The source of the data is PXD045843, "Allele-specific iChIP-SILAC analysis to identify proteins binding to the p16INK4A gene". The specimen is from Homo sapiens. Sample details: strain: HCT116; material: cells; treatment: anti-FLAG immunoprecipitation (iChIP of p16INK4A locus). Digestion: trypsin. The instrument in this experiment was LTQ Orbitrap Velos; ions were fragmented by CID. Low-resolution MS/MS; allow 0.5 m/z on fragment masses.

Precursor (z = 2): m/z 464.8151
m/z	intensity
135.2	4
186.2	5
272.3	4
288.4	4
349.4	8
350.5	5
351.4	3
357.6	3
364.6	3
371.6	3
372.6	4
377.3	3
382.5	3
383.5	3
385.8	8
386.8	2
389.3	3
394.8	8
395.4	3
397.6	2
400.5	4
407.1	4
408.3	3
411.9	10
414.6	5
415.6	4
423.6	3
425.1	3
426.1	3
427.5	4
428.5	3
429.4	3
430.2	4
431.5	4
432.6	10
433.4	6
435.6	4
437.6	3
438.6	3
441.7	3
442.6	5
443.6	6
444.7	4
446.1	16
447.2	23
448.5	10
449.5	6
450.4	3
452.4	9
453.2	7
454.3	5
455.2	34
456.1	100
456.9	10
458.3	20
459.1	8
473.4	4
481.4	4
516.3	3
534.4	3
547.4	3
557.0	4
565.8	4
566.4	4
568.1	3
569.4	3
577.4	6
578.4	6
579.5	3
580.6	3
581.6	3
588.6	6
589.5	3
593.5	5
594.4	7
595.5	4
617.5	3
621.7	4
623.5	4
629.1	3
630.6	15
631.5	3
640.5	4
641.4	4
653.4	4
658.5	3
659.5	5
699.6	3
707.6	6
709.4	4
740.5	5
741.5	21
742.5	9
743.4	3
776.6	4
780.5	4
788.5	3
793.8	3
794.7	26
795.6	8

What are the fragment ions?
b4 (448.5); parent-H2O++ (456.1); y4 (481.4); b5 (547.4); y6 (707.6); y7 (794.7); y7 13C (795.6)

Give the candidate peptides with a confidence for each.
* K[+6.0201]SLLVQTK[+6.0201] - confident

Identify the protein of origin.
Large ribosomal subunit protein uL3 (RPL3, P39023), residues 349 to 356.